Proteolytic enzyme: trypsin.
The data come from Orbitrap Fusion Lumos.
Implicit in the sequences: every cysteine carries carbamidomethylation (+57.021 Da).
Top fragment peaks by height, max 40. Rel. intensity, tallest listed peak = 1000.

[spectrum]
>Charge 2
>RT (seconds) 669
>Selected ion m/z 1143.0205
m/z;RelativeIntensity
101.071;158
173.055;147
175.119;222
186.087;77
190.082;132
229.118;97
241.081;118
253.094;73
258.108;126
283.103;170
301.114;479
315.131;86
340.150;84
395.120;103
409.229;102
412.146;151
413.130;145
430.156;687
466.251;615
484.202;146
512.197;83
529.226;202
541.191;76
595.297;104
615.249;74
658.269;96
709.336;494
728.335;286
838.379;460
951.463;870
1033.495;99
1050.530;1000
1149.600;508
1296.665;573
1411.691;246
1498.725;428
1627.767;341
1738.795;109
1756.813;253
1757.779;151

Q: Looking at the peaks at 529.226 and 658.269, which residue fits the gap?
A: A residue mass of 129.043, that of glutamate (E), matches the observed gap of 129.043.

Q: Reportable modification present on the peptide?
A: None to report.

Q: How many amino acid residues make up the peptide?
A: Length: 20 residues.

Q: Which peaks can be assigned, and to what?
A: 175.119 y(1), 409.229 y(3), 466.251 y(4), 595.297 y(5), 709.336 y(6), 838.379 y(7), 951.463 y(8), 1050.530 y(9), 1149.600 y(10), 1296.665 y(11), 1411.691 y(12), 1498.725 y(13), 1627.767 y(14), 1756.813 y(15), 173.055 b(2), 301.114 b(3), 430.156 b(4), 529.226 b(5), 658.269 b(6), 1033.495 y(9)-17, 1738.795 y(15)-18, 283.103 b(3)-18, 412.146 b(4)-18, 413.130 b(4)-17, 512.197 b(5)-17, 186.087 GQ internal, 229.118 EV internal, 258.108 QE internal, 315.131 GQE internal, 101.071 imm. Q

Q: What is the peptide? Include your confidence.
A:
1. DGQEVEESDFVVLENEGPHR [high]